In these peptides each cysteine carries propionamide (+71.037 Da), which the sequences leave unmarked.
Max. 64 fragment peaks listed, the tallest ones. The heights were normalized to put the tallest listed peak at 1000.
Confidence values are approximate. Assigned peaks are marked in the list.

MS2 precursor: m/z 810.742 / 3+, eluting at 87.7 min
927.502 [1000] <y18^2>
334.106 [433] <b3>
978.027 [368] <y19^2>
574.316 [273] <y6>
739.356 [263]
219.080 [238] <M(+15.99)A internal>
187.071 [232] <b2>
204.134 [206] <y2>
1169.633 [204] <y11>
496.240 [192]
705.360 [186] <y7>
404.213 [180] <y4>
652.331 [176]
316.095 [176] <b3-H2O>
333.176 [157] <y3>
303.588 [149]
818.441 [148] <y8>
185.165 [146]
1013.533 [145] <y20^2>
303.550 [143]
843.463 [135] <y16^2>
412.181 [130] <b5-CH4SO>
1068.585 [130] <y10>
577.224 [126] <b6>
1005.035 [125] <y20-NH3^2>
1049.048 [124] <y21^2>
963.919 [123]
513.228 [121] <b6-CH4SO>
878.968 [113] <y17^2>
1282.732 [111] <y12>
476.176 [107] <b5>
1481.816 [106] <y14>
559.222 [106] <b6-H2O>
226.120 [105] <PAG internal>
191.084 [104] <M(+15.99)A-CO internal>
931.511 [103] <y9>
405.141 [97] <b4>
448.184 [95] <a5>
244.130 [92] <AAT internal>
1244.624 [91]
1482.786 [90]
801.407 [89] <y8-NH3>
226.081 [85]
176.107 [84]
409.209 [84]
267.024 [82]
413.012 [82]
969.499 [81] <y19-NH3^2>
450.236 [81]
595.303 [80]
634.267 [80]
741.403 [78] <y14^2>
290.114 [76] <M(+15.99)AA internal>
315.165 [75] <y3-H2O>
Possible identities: {"GEM(+15.99)AATPAGFAQLTHLLMGLAEGK": 0.99}
Elemental formula: C106H172N28O33S2; Bond coverage: 18 of 23; Source protein: Protein deacetylase HDAC6 (HDAC6, A0A3Q1MFK1); Neutral mass: 2429.204 Da

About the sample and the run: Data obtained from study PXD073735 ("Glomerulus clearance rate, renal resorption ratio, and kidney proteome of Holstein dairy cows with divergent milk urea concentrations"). The sample originates from Bos taurus. Sample details: strain: German Holstein; material: kidney cortex and medulla; medium: total mixed ration, 15% crude protein. Digestion of the proteins employed trypsin. Acquisition was done on Q Exactive HF.